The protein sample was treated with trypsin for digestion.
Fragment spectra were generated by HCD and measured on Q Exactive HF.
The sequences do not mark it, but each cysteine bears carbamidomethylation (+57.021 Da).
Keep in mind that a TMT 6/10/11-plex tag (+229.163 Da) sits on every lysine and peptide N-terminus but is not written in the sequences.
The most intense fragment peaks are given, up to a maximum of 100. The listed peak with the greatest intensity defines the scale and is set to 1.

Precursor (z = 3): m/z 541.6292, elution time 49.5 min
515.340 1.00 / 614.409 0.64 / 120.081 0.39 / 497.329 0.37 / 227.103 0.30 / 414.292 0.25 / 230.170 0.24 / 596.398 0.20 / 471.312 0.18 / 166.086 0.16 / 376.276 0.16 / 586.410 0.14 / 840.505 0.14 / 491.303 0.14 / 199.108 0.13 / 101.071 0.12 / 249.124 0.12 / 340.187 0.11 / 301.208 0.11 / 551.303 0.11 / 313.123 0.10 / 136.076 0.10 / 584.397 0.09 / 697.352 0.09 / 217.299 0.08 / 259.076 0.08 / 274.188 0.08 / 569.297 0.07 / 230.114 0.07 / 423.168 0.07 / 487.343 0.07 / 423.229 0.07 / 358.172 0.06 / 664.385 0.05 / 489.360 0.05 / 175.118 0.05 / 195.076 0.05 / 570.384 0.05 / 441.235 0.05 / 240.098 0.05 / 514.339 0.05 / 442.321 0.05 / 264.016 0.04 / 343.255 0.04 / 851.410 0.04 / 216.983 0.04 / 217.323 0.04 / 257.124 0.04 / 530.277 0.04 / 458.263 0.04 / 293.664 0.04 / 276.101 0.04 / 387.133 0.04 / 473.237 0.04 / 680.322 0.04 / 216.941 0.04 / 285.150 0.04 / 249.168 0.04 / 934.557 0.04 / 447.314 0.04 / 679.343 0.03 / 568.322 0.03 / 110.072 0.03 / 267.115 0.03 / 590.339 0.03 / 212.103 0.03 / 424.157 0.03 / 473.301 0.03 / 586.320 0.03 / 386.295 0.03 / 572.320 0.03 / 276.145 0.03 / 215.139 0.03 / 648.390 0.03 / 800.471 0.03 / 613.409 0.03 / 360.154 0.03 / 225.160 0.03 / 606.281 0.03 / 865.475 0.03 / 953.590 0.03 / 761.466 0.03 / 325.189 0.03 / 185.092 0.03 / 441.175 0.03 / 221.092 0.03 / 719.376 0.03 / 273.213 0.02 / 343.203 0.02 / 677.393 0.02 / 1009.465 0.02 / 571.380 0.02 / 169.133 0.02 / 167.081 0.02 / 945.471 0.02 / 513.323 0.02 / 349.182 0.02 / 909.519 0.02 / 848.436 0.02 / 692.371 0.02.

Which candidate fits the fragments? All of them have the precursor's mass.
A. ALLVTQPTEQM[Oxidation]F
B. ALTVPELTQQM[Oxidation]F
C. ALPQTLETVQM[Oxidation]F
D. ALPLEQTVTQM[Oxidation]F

Option B. Matches (b and y ions) = 5 for A, 9 for B, 5 for C and 5 for D.

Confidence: 99%
Annotated peaks:
101.071 Imm-Q
120.081 Imm-F
166.086 y1
199.108 internal PE-CO
212.103 internal TQ-H2O
215.139 internal LT
227.103 internal PE
230.114 internal TQ
230.170 intact tag
249.124 y2-CH4SO
257.124 internal QQ
273.213 a1
276.101 internal QM[Oxidation]
301.208 b1
313.123 y2
340.187 internal PEL
358.172 internal TQQ
386.295 a2
414.292 b2
423.168 y3-H2O
424.157 y3-NH3
441.235 internal PELT
487.343 a3
497.329 b3-H2O
515.340 b3
569.297 internal PELTQ
586.410 a4
596.398 b4-H2O
614.409 b4
697.352 internal PELTQQ
719.376 y6-CH4SO
840.505 b6
945.471 y8-CH4SO
953.590 b7
1009.465 y8